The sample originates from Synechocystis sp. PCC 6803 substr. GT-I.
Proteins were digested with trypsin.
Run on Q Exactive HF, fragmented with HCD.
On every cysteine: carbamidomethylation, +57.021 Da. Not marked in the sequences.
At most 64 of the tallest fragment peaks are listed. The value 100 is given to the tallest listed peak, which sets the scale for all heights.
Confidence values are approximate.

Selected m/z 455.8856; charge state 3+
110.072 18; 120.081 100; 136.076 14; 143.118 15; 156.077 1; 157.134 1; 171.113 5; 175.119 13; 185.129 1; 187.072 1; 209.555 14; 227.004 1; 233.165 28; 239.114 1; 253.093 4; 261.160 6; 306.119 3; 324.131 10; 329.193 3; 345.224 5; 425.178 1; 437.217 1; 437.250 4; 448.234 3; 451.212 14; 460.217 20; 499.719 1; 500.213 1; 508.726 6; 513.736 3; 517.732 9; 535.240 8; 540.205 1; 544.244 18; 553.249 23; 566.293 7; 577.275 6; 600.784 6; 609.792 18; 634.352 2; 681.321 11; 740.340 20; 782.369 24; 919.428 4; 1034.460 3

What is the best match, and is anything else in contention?
FLADHTN[+0.9840]EYVR
Estimated probability: 0.99

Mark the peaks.
175.119 = y1; 437.250 = y3; 566.293 = y4; 681.321 = y5; 782.369 = y6; 919.428 = y7; 460.217 = y7 2+; 1034.460 = y8; 517.732 = y8 2+; 553.249 = y9 2+; 609.792 = y10 2+; 261.160 = b2; 451.212 = y7-H2O 2+; 508.726 = y8-H2O 2+; 544.244 = y9-H2O 2+; 600.784 = y10-H2O 2+; 233.165 = a2; 157.134 = internal LA-CO; 185.129 = internal LA; 187.072 = internal AD; 239.114 = internal HT; 253.093 = internal DH; 324.131 = internal ADH; 425.178 = internal ADHT; 437.217 = internal LADH; 110.072 = imm. H; 120.081 = imm. F; 136.076 = imm. Y

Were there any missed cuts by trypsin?
None were missed.